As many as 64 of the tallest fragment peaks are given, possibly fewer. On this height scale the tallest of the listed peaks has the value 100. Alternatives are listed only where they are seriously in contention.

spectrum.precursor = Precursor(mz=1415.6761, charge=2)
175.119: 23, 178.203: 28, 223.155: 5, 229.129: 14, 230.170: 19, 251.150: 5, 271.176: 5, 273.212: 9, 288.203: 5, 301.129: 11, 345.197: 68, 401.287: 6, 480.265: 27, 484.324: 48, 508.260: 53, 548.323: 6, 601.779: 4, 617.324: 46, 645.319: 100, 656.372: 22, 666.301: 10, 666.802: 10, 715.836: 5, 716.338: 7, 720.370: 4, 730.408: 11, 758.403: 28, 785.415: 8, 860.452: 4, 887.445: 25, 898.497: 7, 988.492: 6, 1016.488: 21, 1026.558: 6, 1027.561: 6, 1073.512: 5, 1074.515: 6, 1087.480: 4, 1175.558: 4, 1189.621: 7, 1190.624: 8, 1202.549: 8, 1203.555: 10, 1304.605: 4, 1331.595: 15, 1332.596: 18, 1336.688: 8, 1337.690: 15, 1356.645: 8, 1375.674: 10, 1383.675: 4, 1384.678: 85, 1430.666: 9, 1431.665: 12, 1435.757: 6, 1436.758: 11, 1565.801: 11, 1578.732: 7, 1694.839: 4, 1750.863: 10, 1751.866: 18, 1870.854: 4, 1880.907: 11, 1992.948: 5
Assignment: (+229.16)-DYHIEEGEEVFYQLEGDM(+15.99)ILR (confidence 99%)
Elemental formula: C123[13C]4H189N28[15N]O42S
Calculated monoisotopic mass: 2829.3370 Da
Intensity explained: 74%
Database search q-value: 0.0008
Source protein: 3-hydroxyanthranilate 3,4-dioxygenase (Haao, Q78JT3)
Measured neutral mass: 2829.338 Da
Order not shown by the fragments: F11-E15, G16-D17
Labelled peaks:
175.119: 23 <y1>, 178.203: 28 <unknown>, 223.155: 5 <internal HI-CO>, 229.129: 14 <unknown>, 230.170: 19 <cleaved tag>, 251.150: 5 <internal HI>, 271.176: 5 <y2-NH3>, 273.212: 9 <unknown>, 288.203: 5 <y2>, 301.129: 11 <internal YH>, 345.197: 68 <b1>, 401.287: 6 <y3>, 480.265: 27 <a2>, 484.324: 48 <y4-CH4SO>, 508.260: 53 <b2>, 548.323: 6 <y4>, 601.779: 4 <unknown>, 617.324: 46 <a3>, 645.319: 100 <b3>, 656.372: 22 <y6-CH4SO>, 666.301: 10 <unknown>, 666.802: 10 <unknown>, 715.836: 5 <b10^2>, 716.338: 7 <b10^2 M+1>, 720.370: 4 <y6>, 730.408: 11 <a4>, 758.403: 28 <b4>, 785.415: 8 <y7-CH4SO>, 860.452: 4 <unknown>, 887.445: 25 <b5>, 898.497: 7 <y8-CH4SO>, 988.492: 6 <a6>, 1016.488: 21 <b6>, 1026.558: 6 <y9-CH4SO>, 1027.561: 6 <y9-CH4SO M+1>, 1073.512: 5 <b7>, 1074.515: 6 <b7 M+1>, 1087.480: 4 <unknown>, 1175.558: 4 <unknown>, 1189.621: 7 <y10-CH4SO>, 1190.624: 8 <y10-CH4SO M+1>, 1202.549: 8 <b8>, 1203.555: 10 <b8 M+1>, 1304.605: 4 <unknown>, 1331.595: 15 <b9>, 1332.596: 18 <b9 M+1>, 1336.688: 8 <y11-CH4SO>, 1337.690: 15 <unknown>, 1356.645: 8 <unknown>, 1375.674: 10 <unknown>, 1383.675: 4 <p-CH4SO^2>, 1384.678: 85 <unknown>, 1430.666: 9 <b10>, 1431.665: 12 <b10 M+1>, 1435.757: 6 <y12-CH4SO>, 1436.758: 11 <unknown>, 1565.801: 11 <unknown>, 1578.732: 7 <unknown>, 1694.839: 4 <unknown>, 1750.863: 10 <y15-CH4SO>, 1751.866: 18 <y15-CH4SO M+1>, 1870.854: 4 <unknown>, 1880.907: 11 <unknown>, 1992.948: 5 <unknown>

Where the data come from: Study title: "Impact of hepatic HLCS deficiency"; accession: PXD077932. organism=Mus musculus. Sample details: run type: fraction series; material: liver; genotype: Hlcs floxed; time: 24 h fasted; tmt mix: eGFP-injected control and iCre-injected Hlcs liver knockout; fraction: 24. Peptides were generated by digestion with trypsin. Acquisition: HCD on Orbitrap Fusion Lumos.